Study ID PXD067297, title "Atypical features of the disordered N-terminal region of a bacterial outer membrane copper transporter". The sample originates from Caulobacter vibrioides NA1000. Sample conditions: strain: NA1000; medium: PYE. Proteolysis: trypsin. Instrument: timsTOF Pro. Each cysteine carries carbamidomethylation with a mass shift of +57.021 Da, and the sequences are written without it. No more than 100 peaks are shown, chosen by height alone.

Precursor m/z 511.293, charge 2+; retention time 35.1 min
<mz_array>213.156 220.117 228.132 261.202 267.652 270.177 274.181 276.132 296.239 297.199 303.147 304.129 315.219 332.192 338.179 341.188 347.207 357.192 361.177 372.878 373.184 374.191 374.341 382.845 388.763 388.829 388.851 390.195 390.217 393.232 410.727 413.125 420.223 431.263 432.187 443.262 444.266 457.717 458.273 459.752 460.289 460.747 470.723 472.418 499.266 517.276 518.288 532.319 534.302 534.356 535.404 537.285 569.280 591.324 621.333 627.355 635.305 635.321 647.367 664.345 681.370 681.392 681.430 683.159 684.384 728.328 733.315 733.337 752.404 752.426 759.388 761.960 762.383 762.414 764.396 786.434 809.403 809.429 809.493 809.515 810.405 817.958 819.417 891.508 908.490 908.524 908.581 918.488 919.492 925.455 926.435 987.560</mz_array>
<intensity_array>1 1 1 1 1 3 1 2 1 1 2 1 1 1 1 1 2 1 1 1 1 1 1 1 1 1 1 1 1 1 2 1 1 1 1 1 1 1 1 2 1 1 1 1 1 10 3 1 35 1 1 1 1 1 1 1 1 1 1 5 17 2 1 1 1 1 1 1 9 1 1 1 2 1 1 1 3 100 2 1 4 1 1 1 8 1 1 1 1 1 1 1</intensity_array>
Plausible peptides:
- LVGAFPVYR - 0.99
Molecular formula: C50H76N12O11; Calculated mass: 1020.5757 Da; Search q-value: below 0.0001; Precursor neutral mass: 1020.571 Da
Matched peaks:
| m/z | ion |
|---|---|
| 338.18 | y2 |
| 534.30 | y4 |
| 267.65 | y4++ |
| 681.37 | y5 |
| 341.19 | y5++ |
| 752.40 | y6 |
| 809.43 | y7 |
| 908.49 | y8 |
| 213.16 | b2 |
| 270.18 | b3 |
| 420.22 | y3-NH3 |
| 517.28 | y4-NH3 |
| 664.35 | y5-NH3 |
| 228.13 | VGA internal |
| 276.13 | GAF internal |
| 373.18 | GAFP internal |